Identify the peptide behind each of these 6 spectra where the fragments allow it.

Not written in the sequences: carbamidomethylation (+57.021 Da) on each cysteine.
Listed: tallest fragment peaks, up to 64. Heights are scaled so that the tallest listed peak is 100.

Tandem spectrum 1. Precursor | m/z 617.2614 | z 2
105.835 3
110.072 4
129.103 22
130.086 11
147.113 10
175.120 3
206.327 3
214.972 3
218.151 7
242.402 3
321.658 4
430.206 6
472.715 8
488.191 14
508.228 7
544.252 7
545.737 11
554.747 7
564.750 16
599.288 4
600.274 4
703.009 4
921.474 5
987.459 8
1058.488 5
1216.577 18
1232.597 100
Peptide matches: not identified
Precursor neutral mass: 1232.508 Da

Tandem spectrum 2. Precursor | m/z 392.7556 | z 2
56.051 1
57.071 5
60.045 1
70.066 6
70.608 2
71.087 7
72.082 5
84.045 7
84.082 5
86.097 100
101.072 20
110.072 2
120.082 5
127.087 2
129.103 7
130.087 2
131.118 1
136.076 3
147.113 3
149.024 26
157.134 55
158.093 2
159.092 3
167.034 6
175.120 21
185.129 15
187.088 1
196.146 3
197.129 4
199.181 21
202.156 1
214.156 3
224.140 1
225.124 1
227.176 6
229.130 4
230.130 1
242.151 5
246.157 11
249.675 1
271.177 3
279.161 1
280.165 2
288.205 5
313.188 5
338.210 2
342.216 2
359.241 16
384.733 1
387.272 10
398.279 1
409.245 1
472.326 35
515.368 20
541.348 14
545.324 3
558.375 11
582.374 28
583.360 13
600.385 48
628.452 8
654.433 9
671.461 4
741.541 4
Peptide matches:
1. ALQLLAR | 0.75
Precursor neutral mass: 783.497 Da
Fragment ions: y1 = 175.12, y2 = 246.16, y3 = 359.24, y4 = 472.33, y5 = 600.39, b2 = 185.13, b3 = 313.19, y1-17 = 158.09, y2-17 = 229.13, y3-17 = 342.22, y5-17 = 583.36, b4-17 = 409.25, a2 = 157.13, LL-28 internal = 199.18, LQ-28 internal = 214.16, LL internal = 227.18, LQ internal = 242.15, imm(Q-17) = 84.05, imm(L/I) = 86.10, imm(Q) = 101.07

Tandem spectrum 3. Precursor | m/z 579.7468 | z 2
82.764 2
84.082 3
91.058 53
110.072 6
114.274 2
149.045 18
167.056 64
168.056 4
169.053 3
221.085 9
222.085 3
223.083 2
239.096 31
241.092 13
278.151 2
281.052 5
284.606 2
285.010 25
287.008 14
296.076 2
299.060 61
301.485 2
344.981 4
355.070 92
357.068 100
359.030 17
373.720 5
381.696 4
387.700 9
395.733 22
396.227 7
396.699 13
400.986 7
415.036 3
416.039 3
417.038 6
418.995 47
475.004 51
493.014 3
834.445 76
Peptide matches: not identified
Precursor neutral mass: 1157.479 Da

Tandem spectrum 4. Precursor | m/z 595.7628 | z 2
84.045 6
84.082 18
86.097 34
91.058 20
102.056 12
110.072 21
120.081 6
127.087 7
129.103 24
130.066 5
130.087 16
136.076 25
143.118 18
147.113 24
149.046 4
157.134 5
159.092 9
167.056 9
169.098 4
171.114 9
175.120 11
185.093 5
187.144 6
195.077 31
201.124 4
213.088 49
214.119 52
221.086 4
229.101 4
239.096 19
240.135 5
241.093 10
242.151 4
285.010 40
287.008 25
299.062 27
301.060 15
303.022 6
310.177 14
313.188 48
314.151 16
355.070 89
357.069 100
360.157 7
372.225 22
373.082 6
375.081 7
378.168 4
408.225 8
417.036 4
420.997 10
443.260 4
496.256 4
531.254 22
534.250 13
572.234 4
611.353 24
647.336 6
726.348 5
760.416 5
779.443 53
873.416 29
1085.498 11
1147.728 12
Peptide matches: unidentified
Precursor neutral mass: 1189.511 Da

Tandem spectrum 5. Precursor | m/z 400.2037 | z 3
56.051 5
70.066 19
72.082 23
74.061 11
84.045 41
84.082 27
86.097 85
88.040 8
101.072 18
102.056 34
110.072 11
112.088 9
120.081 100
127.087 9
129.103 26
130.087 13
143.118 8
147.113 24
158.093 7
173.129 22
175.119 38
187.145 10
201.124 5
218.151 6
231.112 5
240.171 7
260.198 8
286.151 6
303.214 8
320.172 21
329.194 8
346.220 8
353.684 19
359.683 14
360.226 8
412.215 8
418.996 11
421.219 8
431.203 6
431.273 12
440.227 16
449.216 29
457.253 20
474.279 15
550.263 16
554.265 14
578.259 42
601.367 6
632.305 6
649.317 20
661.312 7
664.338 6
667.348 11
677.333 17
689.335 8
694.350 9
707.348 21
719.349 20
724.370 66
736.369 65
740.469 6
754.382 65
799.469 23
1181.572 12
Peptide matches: no confident match
Precursor neutral mass: 1197.589 Da

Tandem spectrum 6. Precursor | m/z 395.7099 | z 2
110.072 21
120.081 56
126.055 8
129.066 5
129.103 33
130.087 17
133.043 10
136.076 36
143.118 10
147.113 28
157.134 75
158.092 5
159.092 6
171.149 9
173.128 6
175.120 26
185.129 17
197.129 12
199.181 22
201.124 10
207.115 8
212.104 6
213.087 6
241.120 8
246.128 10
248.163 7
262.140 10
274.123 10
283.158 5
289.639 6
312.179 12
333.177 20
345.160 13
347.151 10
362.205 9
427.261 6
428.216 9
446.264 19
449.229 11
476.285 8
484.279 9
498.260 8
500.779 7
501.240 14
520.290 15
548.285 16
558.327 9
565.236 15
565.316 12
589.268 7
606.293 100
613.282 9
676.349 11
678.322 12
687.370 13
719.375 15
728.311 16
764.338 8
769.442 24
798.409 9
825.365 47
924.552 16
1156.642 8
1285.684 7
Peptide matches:
1. ALCLADK | 0.95
Molecular formula: C33H59N9O11S
Cleavages seen: 6 of 6
Precursor neutral mass: 789.405 Da
Fragment ions: y1 = 147.11, y2 = 262.14, y3 = 333.18, y4 = 446.26, y5 = 606.29, y6 = 719.38, b2 = 185.13, b3 = 345.16, y1-18 = 129.10, y1-17 = 130.09, y5-17 = 589.27, a2 = 157.13, imm(C(cam)) = 133.04

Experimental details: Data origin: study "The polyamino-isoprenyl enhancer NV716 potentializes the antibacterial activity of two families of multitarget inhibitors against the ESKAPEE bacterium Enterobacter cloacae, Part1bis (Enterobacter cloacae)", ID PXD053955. The sample originates from Enterobacter cloacae. Digested with trypsin. Note that the instrument was Q Exactive Plus. These are deconvoluted peaks, so an ion of higher charge, the precursor included, can appear at its 1+ m/z.